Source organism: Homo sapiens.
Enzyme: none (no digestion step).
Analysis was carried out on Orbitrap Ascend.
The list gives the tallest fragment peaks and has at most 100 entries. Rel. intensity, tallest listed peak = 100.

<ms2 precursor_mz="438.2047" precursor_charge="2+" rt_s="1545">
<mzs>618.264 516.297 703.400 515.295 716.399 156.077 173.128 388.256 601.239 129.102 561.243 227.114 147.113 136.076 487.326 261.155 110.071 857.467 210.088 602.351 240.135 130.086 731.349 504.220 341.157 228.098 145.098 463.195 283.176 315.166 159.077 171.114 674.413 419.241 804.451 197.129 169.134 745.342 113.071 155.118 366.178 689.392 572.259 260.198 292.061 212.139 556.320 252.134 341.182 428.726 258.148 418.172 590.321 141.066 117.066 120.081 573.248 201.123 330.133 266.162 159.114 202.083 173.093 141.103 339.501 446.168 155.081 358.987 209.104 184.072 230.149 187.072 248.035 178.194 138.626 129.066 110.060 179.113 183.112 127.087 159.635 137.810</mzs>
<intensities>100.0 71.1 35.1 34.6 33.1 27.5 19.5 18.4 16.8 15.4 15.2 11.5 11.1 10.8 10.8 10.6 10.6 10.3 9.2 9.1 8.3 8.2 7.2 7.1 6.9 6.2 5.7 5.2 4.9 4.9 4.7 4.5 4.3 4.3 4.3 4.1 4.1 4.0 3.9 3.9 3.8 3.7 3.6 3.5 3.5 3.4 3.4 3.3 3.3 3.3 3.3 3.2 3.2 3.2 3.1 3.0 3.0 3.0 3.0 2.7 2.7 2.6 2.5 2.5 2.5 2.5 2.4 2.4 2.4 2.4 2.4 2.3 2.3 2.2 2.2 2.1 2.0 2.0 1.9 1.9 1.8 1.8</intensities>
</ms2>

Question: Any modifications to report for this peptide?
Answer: No, there is none to report.

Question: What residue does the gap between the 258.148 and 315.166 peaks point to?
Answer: The spacing comes out at 57.018. That corresponds to glycine (G), residue mass 57.021.

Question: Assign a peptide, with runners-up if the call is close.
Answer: GSIGGYNAH, very high

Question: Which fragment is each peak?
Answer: 110.071 (imm H), 117.066 (a2), 136.076 (imm Y), 156.077 (y1), 209.104 (y2-H2O), 227.114 (y2), 230.149 (a3), 240.135 (b3-H2O), 258.148 (b3), 315.166 (b4), 341.157 (y3), 366.178 (y7^2), 504.220 (y4), 561.243 (y5), 601.239 (y6-NH3), 618.264 (y6), 731.349 (y7)
Likely also present: GTNDVGALK (2+), giving 147.113 (y1), 159.077 (b2), 260.198 (y2), 388.256 (y4), 487.326 (y5), 602.351 (y6), 716.399 (y7)